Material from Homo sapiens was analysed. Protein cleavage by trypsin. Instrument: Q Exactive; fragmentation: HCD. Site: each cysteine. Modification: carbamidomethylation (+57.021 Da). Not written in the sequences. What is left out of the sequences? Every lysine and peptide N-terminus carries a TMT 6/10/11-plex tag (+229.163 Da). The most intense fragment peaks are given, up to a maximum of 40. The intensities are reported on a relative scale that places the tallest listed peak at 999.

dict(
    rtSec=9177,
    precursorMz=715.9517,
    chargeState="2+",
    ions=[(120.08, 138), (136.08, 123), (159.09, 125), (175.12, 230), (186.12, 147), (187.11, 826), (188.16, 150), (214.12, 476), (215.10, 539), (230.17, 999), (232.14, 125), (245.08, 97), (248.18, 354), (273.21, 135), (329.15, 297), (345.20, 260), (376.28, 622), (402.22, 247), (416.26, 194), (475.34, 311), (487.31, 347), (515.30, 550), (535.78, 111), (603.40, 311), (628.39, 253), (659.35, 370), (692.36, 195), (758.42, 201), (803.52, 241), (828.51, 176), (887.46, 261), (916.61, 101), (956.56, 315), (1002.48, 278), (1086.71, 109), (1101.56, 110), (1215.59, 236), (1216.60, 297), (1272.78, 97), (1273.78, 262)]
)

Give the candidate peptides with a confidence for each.
  DGLIQVSIK, 95%

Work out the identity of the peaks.
  230.17 cleaved tag
  345.20 b1
  376.28 y1
  402.22 b2
  487.31 a3
  515.30 b3
  628.39 b4
  803.52 y5
  916.61 y6
  1086.71 y8

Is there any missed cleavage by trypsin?
No missed sites.

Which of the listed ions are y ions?
y1, y5, y6 and y8.